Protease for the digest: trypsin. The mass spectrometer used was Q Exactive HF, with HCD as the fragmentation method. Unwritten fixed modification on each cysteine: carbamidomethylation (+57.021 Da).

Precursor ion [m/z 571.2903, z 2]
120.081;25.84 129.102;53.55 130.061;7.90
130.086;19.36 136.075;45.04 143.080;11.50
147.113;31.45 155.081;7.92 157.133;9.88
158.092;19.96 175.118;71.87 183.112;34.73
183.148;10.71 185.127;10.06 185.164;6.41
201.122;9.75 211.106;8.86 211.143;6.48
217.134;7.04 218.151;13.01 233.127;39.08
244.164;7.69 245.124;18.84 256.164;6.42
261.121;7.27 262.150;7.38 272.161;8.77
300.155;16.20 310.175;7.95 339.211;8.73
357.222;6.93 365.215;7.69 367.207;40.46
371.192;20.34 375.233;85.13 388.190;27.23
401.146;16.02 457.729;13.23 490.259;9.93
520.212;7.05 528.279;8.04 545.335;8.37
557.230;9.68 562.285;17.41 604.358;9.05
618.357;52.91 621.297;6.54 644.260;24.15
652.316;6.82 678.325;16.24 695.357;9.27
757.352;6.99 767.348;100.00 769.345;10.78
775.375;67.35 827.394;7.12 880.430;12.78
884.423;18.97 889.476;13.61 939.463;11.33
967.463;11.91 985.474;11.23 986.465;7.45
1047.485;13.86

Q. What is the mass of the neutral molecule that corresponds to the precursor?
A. The neutral mass is 1140.566 Da, from (m/z − 1.00728) × 2.

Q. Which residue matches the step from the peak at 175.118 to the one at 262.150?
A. The distance between the peaks is 87.032, which fits the residue mass of serine (S), 87.032.

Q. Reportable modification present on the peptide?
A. Yes, it carries cyclisation to pyroglutamate on the N-terminus.

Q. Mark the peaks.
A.
| m/z | ion |
|---|---|
| 175.118 | y1 |
| 262.150 | y2 |
| 375.233 | y3 |
| 490.259 | y4 |
| 621.297 | y5 |
| 678.325 | y6 |
| 775.375 | y7 |
| 388.190 | y7++ |
| 211.106 | b2 |
| 367.207 | b3 |
| 652.316 | b6 |
| 767.348 | b7 |
| 880.430 | b8 |
| 967.463 | b9 |
| 158.092 | y1-NH3 |
| 245.124 | y2-NH3 |
| 357.222 | y3-H2O |
| 457.729 | y8-NH3++ |
| 183.112 | a2 |
| 339.211 | a3 |
| 939.463 | a9 |
| 562.285 | prec-H2O++ |
| 155.081 | PG internal |
| 201.122 | LS internal |
| 401.146 | PGMD internal |

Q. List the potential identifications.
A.
1. (pyro)-QVRPGMDLSR - 99%

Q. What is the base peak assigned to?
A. Identity of m/z 767.348: b7 - the first 7 residues (QVRPGMD), charge 1+.

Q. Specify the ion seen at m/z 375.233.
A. Peak at m/z 375.233, assigned y3: the last 3 residues (LSR), charge 1+.

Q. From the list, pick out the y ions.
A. y1, y2, y3, y4, y5, y6 and y7.